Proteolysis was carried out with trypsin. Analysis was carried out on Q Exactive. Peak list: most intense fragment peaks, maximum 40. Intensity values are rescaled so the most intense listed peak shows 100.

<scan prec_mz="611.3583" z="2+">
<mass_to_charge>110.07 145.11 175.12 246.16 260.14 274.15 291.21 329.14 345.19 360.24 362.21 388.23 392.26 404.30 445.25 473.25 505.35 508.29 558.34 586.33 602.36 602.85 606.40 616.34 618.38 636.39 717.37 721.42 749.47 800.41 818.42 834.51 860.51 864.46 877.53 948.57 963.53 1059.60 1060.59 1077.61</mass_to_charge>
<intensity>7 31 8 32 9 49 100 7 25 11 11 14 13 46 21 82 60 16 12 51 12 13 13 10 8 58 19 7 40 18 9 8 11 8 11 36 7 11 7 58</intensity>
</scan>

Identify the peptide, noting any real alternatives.
1. (+144.10)-EAQLMTLK(+144.10), almost certain, 99%

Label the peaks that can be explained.
145.11 intact tag; 246.16 a1+; 274.15 b1+; 291.21 y1+; 345.19 b2+; 404.30 y2+; 445.25 a3+; 473.25 b3+; 505.35 y3+; 558.34 a4+; 586.33 b4+; 602.36 parent-H2O++; 602.85 parent-NH3++; 618.38 y4-H2O+; 636.39 y4+; 717.37 b5+; 749.47 y5+; 800.41 b6-H2O+; 818.42 b6+; 860.51 y6-NH3+; 877.53 y6+; 948.57 y7+

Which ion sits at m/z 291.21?
Assignment for m/z 291.21: y1+, i.e. the last residue (K), charge 1+.